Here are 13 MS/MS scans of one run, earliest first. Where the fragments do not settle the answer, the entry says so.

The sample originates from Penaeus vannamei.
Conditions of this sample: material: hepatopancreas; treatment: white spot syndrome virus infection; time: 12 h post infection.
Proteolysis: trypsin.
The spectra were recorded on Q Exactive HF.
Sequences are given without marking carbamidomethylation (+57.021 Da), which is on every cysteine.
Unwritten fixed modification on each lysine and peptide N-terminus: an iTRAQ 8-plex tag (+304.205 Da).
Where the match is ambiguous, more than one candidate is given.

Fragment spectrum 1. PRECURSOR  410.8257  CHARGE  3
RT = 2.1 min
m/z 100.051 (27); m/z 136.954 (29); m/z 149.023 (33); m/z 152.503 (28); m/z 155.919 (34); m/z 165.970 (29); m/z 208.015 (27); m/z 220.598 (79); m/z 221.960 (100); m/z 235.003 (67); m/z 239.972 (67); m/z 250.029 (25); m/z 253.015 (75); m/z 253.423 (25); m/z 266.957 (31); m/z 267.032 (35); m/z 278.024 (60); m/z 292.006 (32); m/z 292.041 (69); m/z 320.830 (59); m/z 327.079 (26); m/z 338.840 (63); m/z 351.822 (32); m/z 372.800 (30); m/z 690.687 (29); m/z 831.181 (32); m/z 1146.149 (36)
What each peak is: no ion series assigned
Best candidate: none found

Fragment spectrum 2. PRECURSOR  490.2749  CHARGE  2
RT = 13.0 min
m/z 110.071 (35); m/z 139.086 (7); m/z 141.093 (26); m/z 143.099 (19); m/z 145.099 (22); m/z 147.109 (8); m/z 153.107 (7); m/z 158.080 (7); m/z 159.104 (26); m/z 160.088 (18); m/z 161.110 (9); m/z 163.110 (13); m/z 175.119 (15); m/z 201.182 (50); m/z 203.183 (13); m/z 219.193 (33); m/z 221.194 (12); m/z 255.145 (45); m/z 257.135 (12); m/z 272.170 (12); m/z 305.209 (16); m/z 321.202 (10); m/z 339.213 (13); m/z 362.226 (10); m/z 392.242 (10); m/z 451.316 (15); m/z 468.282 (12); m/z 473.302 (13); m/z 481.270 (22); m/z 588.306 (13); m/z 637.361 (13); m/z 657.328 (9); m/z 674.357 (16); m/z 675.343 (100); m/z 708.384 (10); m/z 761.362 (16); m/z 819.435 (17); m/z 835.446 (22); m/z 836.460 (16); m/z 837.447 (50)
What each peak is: 175.119 (y1 +R), 272.170 (y2 +P), 588.306 (y6), 392.242 (b1 +S), 708.384 (b5), 255.145 (y2-17), 481.270 (precursor-18^2+), 305.209 (cleaved tag)
Best candidate: SSASAPR (0.50)

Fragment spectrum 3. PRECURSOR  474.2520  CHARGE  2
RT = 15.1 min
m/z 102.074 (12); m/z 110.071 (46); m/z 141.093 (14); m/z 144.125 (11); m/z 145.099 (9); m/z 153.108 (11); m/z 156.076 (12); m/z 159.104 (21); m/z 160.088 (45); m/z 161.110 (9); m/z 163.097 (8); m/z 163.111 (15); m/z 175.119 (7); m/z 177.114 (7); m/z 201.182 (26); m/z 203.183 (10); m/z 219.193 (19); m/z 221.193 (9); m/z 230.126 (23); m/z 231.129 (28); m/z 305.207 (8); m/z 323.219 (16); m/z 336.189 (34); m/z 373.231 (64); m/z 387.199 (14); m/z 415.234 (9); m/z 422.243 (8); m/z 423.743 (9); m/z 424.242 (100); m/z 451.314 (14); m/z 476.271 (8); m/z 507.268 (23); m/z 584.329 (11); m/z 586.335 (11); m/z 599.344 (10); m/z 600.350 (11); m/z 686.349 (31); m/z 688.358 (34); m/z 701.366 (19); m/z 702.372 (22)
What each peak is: no ion series assigned
Best candidate: none found

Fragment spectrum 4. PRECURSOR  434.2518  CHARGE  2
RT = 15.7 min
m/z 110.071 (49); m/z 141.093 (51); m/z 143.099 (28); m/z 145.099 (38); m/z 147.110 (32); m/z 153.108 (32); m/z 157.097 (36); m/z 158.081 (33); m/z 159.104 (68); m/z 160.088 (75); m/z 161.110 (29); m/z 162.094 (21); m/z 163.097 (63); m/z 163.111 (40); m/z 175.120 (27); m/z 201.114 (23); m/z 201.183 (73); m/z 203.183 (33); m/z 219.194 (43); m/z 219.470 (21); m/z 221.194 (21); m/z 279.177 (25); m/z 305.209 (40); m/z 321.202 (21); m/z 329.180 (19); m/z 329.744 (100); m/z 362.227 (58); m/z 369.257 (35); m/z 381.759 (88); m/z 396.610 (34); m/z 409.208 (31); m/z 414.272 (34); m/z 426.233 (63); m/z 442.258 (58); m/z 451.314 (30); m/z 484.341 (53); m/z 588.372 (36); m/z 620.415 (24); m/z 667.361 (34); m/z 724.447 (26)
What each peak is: no ion series assigned
Best candidate: unknown

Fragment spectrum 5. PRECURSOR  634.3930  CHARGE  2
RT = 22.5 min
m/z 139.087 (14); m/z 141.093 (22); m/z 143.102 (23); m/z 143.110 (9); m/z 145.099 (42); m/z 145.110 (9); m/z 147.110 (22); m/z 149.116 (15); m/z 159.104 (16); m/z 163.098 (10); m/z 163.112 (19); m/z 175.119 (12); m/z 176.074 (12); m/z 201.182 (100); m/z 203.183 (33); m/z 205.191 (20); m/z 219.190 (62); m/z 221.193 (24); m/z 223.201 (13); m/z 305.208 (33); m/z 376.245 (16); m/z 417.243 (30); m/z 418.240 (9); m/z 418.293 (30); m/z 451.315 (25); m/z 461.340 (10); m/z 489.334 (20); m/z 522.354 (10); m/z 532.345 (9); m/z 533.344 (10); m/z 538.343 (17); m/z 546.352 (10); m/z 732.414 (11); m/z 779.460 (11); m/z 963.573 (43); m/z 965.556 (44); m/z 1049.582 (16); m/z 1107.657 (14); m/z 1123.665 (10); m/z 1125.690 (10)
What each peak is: 451.315 (y1 +K), 522.354 (y2 +A), 779.460 (y5 +AGE), 376.245 (b1 +A), 489.334 (b2 +L), 461.340 (a2)
Best candidate: ALAGEAK (0.50)

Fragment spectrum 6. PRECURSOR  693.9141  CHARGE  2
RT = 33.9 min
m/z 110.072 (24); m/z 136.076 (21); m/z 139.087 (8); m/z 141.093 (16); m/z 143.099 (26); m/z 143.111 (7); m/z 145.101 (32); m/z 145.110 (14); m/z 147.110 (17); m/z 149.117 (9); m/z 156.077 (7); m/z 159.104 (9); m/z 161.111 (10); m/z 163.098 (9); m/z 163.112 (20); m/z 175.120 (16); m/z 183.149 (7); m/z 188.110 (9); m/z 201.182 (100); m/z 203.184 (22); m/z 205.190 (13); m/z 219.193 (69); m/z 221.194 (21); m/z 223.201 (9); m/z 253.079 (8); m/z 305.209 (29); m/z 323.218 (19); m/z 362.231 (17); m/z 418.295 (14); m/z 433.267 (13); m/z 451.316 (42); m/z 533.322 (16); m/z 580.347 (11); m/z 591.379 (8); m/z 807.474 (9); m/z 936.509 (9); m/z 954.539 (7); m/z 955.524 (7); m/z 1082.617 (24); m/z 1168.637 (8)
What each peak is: 451.316 (y1 +K), 954.539 (y5), 362.231 (b1 +G), 433.267 (b2 +A), 580.347 (b3 +F), 807.474 (b5 +NL), 936.509 (b6 +E), 305.209 (cleaved tag)
Best candidate: GAFNLEK (0.55)

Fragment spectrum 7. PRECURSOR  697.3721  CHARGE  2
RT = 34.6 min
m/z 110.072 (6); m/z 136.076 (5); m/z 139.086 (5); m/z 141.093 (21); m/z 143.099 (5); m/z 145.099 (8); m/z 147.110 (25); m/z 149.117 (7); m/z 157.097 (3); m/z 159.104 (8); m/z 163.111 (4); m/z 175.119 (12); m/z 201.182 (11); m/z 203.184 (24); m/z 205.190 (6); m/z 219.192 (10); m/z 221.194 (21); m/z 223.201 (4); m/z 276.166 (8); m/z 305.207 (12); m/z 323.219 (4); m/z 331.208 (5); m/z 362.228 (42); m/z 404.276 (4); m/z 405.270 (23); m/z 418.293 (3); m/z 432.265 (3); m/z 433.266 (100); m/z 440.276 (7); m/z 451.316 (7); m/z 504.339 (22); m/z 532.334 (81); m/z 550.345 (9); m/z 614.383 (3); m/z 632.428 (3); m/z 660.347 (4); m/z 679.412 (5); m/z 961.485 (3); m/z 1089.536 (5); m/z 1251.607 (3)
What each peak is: no ion series assigned
Best candidate: unidentified

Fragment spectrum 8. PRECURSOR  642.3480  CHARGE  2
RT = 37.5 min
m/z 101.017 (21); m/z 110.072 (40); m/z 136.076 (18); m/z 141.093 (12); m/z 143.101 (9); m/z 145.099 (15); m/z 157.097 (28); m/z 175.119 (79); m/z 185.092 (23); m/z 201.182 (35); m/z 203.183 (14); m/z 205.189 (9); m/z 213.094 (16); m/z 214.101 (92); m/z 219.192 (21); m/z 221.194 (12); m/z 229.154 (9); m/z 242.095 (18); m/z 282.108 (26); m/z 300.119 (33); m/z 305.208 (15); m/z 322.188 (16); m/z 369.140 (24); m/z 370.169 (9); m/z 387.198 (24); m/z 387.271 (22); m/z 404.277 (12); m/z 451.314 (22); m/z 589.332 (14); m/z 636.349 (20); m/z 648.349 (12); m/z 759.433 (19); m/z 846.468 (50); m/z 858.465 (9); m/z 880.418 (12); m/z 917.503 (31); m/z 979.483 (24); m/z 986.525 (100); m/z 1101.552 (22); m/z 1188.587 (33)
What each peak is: no ion series assigned
Best candidate: no peptide assigned

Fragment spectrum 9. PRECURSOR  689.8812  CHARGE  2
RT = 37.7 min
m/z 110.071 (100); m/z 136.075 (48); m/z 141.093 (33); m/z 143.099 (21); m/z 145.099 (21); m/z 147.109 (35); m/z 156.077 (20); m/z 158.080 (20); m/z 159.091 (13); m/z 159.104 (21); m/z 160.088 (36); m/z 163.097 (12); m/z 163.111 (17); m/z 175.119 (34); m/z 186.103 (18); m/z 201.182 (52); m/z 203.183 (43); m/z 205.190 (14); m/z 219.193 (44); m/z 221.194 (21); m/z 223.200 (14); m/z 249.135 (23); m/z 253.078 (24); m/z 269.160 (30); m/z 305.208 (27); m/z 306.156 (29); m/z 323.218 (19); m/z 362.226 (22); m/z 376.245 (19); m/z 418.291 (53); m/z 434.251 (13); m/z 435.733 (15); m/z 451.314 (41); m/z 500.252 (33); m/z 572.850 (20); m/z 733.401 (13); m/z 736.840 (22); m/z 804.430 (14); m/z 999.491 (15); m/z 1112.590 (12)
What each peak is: no ion series assigned
Best candidate: unassigned

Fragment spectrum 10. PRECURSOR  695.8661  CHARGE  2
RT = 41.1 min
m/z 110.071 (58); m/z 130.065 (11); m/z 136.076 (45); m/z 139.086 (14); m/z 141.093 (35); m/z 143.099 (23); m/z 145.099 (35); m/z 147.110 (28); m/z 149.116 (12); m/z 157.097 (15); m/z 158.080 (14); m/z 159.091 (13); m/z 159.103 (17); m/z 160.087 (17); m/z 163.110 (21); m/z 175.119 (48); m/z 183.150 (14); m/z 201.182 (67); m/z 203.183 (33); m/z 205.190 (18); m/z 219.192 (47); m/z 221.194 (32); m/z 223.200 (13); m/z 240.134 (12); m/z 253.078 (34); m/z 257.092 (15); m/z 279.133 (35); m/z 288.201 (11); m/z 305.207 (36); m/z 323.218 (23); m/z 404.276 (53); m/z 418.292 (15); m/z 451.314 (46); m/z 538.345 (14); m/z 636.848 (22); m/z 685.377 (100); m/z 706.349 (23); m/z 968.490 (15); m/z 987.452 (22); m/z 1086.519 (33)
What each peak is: no ion series assigned
Best candidate: no reliable match

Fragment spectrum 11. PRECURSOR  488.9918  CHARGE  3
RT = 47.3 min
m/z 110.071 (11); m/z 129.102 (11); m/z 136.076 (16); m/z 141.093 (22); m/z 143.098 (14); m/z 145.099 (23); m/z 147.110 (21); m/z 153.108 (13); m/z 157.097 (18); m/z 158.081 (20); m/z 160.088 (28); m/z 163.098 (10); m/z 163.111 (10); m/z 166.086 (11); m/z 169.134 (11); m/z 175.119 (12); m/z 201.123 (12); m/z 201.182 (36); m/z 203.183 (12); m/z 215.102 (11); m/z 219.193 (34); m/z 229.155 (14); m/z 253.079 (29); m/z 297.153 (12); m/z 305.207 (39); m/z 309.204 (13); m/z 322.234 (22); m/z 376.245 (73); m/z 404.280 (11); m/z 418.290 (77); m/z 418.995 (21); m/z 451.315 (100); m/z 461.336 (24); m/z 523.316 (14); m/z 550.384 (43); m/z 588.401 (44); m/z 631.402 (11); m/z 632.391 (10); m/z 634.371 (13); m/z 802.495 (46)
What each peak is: 451.315 (y1 +K), 550.384 (y2 +V), 376.245 (b1 +A), 588.401 (b3 +LV), 802.495 (b5 +VD), 461.336 (a2)
Best candidate: ALVVDLVK (0.80)

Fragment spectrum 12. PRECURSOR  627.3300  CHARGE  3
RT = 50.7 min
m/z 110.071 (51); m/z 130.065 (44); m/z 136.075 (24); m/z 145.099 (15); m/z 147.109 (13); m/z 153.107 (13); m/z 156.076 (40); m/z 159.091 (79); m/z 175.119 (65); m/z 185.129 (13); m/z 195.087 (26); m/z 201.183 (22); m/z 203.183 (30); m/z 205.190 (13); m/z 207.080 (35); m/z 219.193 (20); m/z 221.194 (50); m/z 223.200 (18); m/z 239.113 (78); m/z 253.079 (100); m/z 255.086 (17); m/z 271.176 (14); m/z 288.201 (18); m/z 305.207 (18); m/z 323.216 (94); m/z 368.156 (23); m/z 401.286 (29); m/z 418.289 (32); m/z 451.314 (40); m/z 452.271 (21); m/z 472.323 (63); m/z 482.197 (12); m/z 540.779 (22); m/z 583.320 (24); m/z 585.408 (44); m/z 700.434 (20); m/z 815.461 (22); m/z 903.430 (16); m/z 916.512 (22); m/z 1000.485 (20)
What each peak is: 175.119 (y1 +R), 903.430 (y8), 1000.485 (y9 +P), 583.320 (b2 +FM), 159.091 (immonium W)
Best candidate: FMPTVPGAEWEGVR (0.50)

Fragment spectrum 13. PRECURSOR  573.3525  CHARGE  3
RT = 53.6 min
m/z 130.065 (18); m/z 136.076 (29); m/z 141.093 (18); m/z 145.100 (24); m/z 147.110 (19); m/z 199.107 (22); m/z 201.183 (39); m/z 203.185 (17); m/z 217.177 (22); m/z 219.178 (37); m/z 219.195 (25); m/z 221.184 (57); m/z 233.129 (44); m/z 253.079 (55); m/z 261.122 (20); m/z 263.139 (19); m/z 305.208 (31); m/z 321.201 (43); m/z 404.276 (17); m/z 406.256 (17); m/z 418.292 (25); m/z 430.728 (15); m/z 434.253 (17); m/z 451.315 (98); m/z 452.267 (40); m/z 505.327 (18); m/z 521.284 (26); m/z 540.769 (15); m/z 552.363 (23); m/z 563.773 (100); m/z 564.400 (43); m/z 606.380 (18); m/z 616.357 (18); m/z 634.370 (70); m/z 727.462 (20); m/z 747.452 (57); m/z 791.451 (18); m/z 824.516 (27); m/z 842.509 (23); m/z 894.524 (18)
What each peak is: 451.315 (y1 +K), 564.400 (y2 +L), 727.462 (y3 +Y), 824.516 (y4 +P), 434.253 (b1 +E), 521.284 (b2 +S), 634.370 (b3 +L), 747.452 (b4 +I), 894.524 (b5 +F), 616.357 (b3-18), 406.256 (a1), 136.076 (immonium Y)
Best candidate: ESLIFPYLK (0.99)
Molecular formula: C69[13C]14H132N16[15N]2O20; Theoretical neutral mass: 1717.0276 Da; Error: +4.7 ppm; Matched intensity: 35%